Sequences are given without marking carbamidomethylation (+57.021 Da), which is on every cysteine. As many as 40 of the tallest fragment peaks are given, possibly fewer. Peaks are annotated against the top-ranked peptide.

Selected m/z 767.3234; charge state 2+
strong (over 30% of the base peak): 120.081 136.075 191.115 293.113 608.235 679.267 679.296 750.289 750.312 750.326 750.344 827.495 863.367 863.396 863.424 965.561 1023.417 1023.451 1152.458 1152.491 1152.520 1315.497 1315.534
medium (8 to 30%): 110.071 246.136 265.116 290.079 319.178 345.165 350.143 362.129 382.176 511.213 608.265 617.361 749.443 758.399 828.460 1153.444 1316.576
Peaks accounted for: y3+ (319.178), y5+ (608.235), y6+ (679.296), y7+ (750.326), y8+ (863.396), y9+ (1023.451), y10+ (1152.491), y11+ (1315.534), b3+ (382.176), b4+ (511.213), a2+ (191.115), imm F (120.081), imm Y (136.075)
Best hit: AFYECLAACEGSR [near certain, 99%]
Modifications: only the fixed ones; Formula: C64H96N18O22S2; Calculated monoisotopic mass: 1532.6388 Da; Precursor error: -4.3 ppm; Matched intensity: 36%; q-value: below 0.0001; Precursor neutral mass: 1532.632 Da; Stretches of unproven order: A1-F2, C9-E10, G11-R13

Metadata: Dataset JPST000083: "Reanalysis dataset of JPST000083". Species of origin: Homo sapiens. The sample: strain: 414C2 induced pluripotent stem cell line; material: cells. Proteolytic enzyme: trypsin. Acquisition instrument: TripleTOF 5600.